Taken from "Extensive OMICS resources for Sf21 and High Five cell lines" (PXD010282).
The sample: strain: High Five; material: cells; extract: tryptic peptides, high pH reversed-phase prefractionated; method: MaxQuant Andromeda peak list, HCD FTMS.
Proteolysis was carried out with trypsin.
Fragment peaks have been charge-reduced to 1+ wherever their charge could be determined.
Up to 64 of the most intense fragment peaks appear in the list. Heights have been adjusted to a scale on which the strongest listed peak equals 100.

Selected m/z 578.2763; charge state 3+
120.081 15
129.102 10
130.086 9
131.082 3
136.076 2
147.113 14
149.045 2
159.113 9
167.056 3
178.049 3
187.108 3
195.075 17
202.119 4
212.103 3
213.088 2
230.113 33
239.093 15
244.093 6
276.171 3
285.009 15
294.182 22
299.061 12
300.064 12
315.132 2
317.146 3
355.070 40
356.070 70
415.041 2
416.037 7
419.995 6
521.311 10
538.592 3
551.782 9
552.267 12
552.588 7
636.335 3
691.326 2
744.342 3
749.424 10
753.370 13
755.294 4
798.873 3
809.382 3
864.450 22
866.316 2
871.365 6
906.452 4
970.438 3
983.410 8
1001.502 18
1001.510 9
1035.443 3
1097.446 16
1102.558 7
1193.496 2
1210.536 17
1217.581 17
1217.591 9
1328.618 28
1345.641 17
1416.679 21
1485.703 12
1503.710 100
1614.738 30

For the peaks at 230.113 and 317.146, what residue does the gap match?
Gap of 87.033 observed, consistent with residue mass 87.032 for serine (S).

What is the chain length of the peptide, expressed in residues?
15 residues long.

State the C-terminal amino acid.
K = lysine.

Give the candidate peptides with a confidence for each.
{"TQSAQDTHDLDNLFK": "99%"}

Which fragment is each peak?
120.081 immonium F
129.102 y1-H2O+
130.086 y1-NH3+
147.113 y1+
202.119 a2+
212.103 b2-H2O+
213.088 b2-NH3+
230.113 b2+
244.093 internal QD
276.171 y2-H2O+
294.182 y2+
315.132 internal AQD
317.146 b3+
521.311 y4+
551.782 y9++
636.335 y5+
749.424 y6+
864.450 y7+
1001.502 y8+
1102.558 y9+
1217.581 y10+
1328.618 y11-NH3+
1345.641 y11+
1416.679 y12+
1485.703 y13-H2O+
1503.710 y13+
1614.738 y14-NH3+

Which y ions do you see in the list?
y1, y2, y4, y5, y6, y7, y8, y9, y10, y11, y12 and y13.

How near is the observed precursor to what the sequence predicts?
The theoretical m/z is 578.2761, which gives an error of +0.4 ppm.